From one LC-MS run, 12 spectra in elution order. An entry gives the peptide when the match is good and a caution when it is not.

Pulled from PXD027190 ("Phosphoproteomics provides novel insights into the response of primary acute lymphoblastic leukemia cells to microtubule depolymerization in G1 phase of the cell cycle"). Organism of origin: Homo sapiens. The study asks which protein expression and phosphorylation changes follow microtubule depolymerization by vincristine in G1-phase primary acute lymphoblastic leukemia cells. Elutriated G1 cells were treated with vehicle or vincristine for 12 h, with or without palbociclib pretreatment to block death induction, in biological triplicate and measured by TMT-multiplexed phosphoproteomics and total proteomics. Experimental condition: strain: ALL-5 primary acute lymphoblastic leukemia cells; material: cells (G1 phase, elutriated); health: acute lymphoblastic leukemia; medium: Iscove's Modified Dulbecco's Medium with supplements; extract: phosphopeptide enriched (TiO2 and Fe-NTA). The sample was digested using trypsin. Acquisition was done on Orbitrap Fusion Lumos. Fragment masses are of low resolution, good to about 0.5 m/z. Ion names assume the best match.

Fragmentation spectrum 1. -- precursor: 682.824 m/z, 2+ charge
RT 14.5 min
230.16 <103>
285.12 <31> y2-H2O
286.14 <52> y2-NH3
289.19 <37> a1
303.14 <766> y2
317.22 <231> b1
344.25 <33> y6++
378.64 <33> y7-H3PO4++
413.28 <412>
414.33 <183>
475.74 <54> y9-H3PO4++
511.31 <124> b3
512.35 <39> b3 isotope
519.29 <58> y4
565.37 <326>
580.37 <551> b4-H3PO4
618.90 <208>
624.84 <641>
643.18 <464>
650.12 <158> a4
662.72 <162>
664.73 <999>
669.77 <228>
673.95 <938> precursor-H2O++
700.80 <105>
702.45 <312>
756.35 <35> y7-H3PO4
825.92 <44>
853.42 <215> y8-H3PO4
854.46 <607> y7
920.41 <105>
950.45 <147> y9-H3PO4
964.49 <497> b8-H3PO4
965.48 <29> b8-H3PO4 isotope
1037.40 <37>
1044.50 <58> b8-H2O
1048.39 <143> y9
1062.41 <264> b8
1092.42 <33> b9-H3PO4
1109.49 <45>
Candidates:
1. (tmt)-SPPS(ph)PATDQR (confidence 99%)
Elemental formula: C51[13C]4H91N15[15N]O22P
Theoretical neutral mass: 1363.6336 Da
Cleavages seen: 5 of 9
Protein match: Capping protein, Arp2/3 and myosin-I linker protein 2 (CARMIL2, Q6F5E8)

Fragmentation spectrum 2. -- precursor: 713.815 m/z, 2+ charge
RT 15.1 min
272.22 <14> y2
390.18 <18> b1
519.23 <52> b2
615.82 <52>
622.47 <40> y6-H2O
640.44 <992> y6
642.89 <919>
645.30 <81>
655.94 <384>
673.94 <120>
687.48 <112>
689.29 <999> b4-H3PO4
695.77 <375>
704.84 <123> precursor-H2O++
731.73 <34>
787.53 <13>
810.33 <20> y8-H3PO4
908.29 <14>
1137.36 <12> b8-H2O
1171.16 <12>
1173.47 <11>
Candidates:
1. (tmt)-C(cam)ETS(ph)PPSSPR (confidence 85%)
2. something unlisted (confidence 15%)
Elemental formula: C52[13C]4H93N15[15N]O23PS
Theoretical neutral mass: 1425.6162 Da
Cleavages seen: 4 of 9

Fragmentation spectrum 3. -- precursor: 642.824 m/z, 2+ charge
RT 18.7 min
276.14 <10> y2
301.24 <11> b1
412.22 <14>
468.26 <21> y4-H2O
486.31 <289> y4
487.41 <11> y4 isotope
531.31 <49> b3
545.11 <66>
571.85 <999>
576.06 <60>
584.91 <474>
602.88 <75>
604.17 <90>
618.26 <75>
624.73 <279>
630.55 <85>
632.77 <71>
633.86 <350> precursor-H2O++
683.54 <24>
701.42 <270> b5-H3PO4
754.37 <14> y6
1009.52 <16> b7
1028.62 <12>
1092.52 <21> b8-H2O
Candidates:
1. (tmt)-ATETS(ph)PLTR (confidence 98%)
Elemental formula: C48[13C]4H91N13[15N]O21P
Theoretical neutral mass: 1283.6325 Da
Cleavages seen: 4 of 8
Protein match: Kinesin-like protein KIF21B (KIF21B, O75037)

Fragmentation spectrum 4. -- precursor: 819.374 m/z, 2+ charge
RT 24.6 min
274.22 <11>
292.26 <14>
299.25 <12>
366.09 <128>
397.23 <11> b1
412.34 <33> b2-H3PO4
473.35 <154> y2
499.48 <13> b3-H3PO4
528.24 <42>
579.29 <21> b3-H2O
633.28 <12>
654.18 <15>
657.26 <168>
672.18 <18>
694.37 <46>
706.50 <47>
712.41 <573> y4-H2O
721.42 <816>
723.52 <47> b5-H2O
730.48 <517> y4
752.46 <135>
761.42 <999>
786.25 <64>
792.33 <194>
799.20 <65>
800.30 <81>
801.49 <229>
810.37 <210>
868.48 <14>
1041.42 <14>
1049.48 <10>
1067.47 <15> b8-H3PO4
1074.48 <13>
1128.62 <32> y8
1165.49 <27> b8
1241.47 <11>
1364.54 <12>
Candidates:
1. (tmt)-S(ph)LSGSS(ph)PC(cam)PK(tmt) (confidence 70%)
2. (tmt)-S(ph)LSGS(ph)SPC(cam)PK(tmt) (confidence 25%)
Protein match: Serine/arginine repetitive matrix protein 2 (SRRM2, Q9UQ35)

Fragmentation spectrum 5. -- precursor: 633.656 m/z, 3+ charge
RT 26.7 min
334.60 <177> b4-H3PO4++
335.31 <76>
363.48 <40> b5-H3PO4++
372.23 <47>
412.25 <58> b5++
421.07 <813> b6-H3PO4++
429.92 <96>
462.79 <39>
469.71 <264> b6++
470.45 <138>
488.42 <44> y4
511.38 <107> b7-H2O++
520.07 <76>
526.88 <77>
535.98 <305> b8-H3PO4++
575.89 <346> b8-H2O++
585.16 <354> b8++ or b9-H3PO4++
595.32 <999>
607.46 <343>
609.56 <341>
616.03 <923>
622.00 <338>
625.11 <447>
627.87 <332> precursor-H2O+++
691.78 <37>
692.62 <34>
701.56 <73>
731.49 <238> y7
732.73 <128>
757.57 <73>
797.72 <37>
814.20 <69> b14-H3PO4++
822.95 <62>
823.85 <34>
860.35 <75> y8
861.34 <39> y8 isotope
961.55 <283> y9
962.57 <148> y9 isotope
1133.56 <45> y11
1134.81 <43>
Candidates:
1. (tmt)-RVNS(ph)GDTEVGSSLLR (confidence 99%)
Elemental formula: C72[13C]4H133N23[15N]O30P
Theoretical neutral mass: 1897.9462 Da
Cleavages seen: 6 of 14
Protein match: E3 ubiquitin-protein ligase MYCBP2 (MYCBP2, O75592)

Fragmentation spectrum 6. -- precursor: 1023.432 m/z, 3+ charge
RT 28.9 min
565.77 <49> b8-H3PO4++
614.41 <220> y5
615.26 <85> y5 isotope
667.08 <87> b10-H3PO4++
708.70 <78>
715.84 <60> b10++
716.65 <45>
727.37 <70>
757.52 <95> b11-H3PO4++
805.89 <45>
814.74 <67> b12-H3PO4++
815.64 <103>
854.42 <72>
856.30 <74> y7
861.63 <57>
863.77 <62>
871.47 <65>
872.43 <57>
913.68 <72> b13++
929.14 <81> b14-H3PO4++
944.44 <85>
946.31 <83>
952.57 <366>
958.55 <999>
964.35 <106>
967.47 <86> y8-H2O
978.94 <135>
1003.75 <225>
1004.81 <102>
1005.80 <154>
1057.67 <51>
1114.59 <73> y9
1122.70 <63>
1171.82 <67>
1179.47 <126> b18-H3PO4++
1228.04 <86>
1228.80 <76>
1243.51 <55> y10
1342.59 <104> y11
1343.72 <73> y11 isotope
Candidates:
1. (tmt)-S(ph)QTTTERDSDT(ph)DVEEEELPVENR (confidence 25%)
2. (tmt)-SQTTTERDS(ph)DT(ph)DVEEEELPVENR (confidence 15%)
3. (tmt)-S(ph)QTTTERDS(ph)DTDVEEEELPVENR (confidence 10%)
4. (tmt)-SQTTT(ph)ERDSDT(ph)DVEEEELPVENR (confidence 10%)
5. something unlisted (confidence 40%)

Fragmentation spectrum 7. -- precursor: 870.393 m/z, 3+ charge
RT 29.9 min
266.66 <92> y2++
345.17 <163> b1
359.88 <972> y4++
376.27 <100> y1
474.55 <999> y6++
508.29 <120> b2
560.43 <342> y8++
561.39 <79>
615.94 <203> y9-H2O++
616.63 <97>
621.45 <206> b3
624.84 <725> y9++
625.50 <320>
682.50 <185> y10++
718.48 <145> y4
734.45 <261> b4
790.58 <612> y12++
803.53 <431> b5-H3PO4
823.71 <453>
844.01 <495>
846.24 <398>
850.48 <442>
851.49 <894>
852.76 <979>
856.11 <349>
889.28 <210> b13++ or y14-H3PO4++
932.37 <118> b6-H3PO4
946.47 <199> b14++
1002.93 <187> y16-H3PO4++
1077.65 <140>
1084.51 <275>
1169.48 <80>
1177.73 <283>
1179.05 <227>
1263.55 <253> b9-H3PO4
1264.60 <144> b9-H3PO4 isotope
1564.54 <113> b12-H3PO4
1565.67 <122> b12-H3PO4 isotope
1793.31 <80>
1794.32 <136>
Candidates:
1. (tmt)-DYLLS(ph)ESEDEGDNDGERK(tmt) (confidence 75%)
2. (tmt)-DYLLSES(ph)EDEGDNDGERK(tmt) (confidence 25%)
Protein match: U3 small nucleolar RNA-associated protein 14 homolog A (UTP14A, Q9BVJ6)

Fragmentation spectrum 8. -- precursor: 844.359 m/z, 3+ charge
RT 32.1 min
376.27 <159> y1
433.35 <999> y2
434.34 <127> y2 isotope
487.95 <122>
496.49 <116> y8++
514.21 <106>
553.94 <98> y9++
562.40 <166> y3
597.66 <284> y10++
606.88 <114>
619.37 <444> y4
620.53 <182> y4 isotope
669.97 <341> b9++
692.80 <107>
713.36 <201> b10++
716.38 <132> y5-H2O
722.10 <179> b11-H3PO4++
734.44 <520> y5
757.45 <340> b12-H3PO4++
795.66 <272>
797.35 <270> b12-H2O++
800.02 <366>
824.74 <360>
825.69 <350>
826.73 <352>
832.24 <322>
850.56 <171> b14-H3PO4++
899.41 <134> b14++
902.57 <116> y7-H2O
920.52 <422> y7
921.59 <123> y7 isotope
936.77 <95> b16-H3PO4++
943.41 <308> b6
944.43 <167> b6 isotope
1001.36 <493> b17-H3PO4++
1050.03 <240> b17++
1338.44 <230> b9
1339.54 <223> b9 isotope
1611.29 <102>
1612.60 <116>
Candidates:
1. (tmt)-TNS(ph)PAYS(ph)DISDAGEDGEGK(tmt) (confidence 70%)
2. (tmt)-TNS(ph)PAY(ph)SDISDAGEDGEGK(tmt) (confidence 10%)
3. (tmt)-T(ph)NSPAYS(ph)DISDAGEDGEGK(tmt) (confidence 10%)
Protein match: Zinc finger protein 609 (ZNF609, O15014)

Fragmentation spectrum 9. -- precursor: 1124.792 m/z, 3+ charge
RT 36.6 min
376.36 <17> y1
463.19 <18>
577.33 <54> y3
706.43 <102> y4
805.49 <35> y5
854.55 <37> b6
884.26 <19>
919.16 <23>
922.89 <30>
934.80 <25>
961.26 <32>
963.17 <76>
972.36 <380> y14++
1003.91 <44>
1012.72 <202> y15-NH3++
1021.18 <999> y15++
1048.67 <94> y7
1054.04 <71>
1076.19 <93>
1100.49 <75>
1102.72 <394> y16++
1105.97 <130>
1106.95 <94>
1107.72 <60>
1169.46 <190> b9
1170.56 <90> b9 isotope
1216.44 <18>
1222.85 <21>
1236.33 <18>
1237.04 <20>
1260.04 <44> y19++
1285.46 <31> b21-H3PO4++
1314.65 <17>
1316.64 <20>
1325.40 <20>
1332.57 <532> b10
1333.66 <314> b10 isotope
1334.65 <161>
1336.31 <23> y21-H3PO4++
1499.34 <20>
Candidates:
1. (tmt)-ESTGSYSDLYPDS(ph)DDS(ph)SEDQVENSK(tmt) (confidence 40%)
2. (tmt)-ESTGSYSDLYPDS(ph)DDSS(ph)EDQVENSK(tmt) (confidence 30%)
3. (tmt)-ESTGSYSDLYPDSDDS(ph)S(ph)EDQVENSK(tmt) (confidence 25%)
Protein match: Ubiquitin carboxyl-terminal hydrolase 34 (USP34, Q70CQ2)

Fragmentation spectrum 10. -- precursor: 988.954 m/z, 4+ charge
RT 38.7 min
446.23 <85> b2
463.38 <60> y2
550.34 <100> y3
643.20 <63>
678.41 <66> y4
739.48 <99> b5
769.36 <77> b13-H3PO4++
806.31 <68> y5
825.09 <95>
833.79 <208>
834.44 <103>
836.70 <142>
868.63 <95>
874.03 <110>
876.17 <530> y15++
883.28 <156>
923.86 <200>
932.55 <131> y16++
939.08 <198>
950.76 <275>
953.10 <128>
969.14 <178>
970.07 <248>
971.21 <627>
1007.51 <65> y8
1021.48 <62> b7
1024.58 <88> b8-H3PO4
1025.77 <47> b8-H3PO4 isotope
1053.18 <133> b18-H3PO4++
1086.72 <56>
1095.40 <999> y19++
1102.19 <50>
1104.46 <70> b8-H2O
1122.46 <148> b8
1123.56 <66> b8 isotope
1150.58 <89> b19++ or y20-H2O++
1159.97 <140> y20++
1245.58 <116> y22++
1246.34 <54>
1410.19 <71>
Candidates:
1. (tmt)-ESPPVS(ph)DTPDEGDEPMPIPEDLSTTSGGQQSSK(tmt) (confidence 65%)
2. (tmt)-ES(ph)PPVSDTPDEGDEPMPIPEDLSTTSGGQQSSK(tmt) (confidence 15%)
3. (tmt)-ESPPVSDT(ph)PDEGDEPMPIPEDLSTTSGGQQSSK(tmt) (confidence 5%)
Protein match: DNA-binding protein Ikaros (IKZF1, Q13422)

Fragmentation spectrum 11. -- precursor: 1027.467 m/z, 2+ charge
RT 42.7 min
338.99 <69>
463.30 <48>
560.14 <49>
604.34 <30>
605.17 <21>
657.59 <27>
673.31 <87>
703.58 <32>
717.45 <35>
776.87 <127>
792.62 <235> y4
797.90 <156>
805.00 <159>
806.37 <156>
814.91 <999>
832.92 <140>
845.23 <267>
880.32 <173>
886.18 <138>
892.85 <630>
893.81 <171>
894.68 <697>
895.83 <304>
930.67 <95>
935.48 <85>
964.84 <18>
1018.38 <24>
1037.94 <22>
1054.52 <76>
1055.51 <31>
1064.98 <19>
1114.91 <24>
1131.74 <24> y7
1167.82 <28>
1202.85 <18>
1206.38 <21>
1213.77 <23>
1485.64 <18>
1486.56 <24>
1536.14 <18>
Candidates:
1. (ac)-MGDEMDAMIPEREMK(tmt) (confidence 60%)
2. something unlisted (confidence 40%)

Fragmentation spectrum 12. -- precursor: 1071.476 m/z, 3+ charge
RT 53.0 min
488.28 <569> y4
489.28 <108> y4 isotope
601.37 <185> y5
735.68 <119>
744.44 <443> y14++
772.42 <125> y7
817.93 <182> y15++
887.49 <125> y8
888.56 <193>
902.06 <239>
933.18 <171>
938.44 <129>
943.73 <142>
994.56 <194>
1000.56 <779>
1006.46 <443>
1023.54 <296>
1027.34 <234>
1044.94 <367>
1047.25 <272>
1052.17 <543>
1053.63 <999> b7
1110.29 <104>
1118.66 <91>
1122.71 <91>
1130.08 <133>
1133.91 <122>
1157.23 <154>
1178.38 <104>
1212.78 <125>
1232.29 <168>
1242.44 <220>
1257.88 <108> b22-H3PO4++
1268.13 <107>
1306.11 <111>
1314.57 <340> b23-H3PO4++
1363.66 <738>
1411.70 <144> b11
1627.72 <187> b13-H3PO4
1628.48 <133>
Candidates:
1. (tmt)-LLDLS(ph)DSTSVAS(ph)FPSADETDGNLPESR (confidence 25%)
2. (tmt)-LLDLSDS(ph)TSVAS(ph)FPSADETDGNLPESR (confidence 15%)
3. (tmt)-LLDLS(ph)DSTS(ph)VASFPSADETDGNLPESR (confidence 10%)
4. (tmt)-LLDLSDSTS(ph)VAS(ph)FPSADETDGNLPESR (confidence 10%)
5. something unlisted (confidence 40%)